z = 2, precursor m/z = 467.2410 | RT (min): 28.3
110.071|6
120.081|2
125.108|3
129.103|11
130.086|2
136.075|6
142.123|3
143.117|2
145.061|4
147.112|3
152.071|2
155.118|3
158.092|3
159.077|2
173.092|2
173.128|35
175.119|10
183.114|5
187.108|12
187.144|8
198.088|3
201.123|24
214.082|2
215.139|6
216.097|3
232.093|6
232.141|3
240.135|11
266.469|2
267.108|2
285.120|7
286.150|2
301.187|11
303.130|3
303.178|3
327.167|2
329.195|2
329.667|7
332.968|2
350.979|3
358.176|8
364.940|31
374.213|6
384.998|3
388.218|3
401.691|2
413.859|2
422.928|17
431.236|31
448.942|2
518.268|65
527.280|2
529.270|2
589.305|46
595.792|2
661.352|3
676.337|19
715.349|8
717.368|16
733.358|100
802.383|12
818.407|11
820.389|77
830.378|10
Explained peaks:
y1: 175.119
y2: 232.141
y3: 303.178
y4: 374.213
y5: 431.236
y6: 518.268
y7: 589.305
y8: 676.337
y9: 733.358
y10: 820.389
b2: 201.123
y1-NH3: 158.092
y3-NH3: 286.150
y8-H2O^2: 329.667
y9-H2O: 715.349
y9-H2O^2: 358.176
y10-H2O: 802.383
y10-H2O^2: 401.691
b2-H2O: 183.114
b3-H2O: 240.135
b4-H2O: 327.167
a2: 173.128
int SG: 145.061
int SA: 159.077
int GSA-H2O: 198.088
int SGS-H2O: 214.082
int GSA: 216.097
int SGS: 232.093
int SGSA: 303.130
Likeliest peptide: LSGSASGAAGR
Estimated confidence: very strong
Precursor mass error: -0.1 ppm; Share of listed intensity explained: 71%; Cleavages seen: 10 of 10; Protein match: RCC1 domain-containing protein 1 (RCCD1, A6NED2); Residues: 62-72; Taxon: Homo sapiens

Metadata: Sample species: Homo sapiens. Fragmentation | HCD.